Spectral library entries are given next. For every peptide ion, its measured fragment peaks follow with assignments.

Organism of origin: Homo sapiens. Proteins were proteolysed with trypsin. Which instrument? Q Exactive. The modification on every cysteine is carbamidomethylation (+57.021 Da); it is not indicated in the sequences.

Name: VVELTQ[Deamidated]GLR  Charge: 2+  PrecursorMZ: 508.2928
171.148 1.00 a2
817.438 0.89 y7
199.143 0.43 b2
688.395 0.33 y6
575.311 0.29 y5
215.138 0.18 internal LT
345.223 0.13 y3
175.118 0.12 y1
201.122 0.12 internal VE-CO
328.185 0.11 b3
474.265 0.10 y4
295.164 0.10
197.127 0.10 internal LT-H2O
799.428 0.08 y7-H2O
199.180 0.07
229.117 0.06 internal VE
916.503 0.04 y8
173.128 0.04
187.143 0.03 internal LT-CO
310.210 0.02
Confidence in the match: very strong, 99%

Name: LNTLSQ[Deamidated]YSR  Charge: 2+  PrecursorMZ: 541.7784
641.285 1.00 y5
228.133 0.57 b2
855.417 0.57 y7
175.118 0.52 y1
183.112 0.34 internal LS-H2O
231.096 0.29
754.370 0.28 y6
311.169 0.26 b3-H2O
329.180 0.25 b3
425.211 0.22 y3
969.453 0.21 y8
211.107 0.18 b2-NH3
262.149 0.18 y2
143.117 0.13
187.143 0.13
185.163 0.11
283.175 0.11
554.253 0.09 y4
640.300 0.09
187.107 0.06
201.122 0.06 internal LS
951.445 0.03 y8-H2O
199.179 0.03
171.111 0.03
Confidence in the match: very strong, 99%